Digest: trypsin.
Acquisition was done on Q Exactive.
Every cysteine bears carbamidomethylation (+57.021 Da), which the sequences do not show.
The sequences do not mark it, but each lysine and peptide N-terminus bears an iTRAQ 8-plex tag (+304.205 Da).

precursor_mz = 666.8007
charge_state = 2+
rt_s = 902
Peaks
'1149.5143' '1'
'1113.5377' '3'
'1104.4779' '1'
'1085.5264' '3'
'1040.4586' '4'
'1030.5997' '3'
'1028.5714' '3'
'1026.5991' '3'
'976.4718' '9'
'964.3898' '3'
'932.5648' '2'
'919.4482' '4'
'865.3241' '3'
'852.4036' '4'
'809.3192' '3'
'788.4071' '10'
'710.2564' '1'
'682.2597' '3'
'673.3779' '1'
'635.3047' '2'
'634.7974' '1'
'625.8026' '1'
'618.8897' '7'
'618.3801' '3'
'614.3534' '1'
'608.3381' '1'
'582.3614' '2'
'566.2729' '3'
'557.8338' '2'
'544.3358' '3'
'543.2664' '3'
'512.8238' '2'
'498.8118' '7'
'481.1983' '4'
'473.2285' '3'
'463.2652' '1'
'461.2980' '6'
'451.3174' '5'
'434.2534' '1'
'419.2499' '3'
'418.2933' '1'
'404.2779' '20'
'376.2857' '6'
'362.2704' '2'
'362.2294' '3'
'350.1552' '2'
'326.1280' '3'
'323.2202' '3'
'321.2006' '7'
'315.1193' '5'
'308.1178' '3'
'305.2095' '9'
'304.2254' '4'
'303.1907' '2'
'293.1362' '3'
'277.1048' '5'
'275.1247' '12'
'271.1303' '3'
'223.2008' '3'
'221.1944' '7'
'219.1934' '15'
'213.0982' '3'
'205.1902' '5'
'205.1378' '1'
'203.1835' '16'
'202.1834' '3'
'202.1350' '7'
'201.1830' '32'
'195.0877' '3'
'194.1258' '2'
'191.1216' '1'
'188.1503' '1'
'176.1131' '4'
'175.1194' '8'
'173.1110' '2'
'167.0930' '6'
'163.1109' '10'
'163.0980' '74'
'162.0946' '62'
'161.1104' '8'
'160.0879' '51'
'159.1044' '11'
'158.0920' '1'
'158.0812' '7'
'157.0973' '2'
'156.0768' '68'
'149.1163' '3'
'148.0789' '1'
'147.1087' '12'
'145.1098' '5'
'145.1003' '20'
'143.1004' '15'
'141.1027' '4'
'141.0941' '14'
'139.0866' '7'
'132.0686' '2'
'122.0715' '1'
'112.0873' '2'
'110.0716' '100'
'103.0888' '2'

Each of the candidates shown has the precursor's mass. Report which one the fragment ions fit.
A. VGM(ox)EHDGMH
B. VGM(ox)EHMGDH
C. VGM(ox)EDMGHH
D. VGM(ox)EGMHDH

Best fit: C
Match counts for b and y ions: 4 for A, 4 for B, 9 for C and 4 for D.

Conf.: 0.99
Ion assignments: 110.0716 Imm-H, 156.0768 y1, 275.1247 y2-H2O, 293.1362 y2, 305.2095 whole tag, 326.1280 int MGH, 350.1552 y3, 376.2857 a1, 404.2779 b1, 461.2980 b2, 481.1983 y4, 544.3358 b3-CH4SO, 608.3381 b3, 634.7974 p-CH4SO++, 673.3779 b4-CH4SO, 788.4071 b5-CH4SO, 852.4036 b5, 865.3241 y8-CH4SO, 919.4482 b6-CH4SO, 976.4718 b7-CH4SO, 1040.4586 b7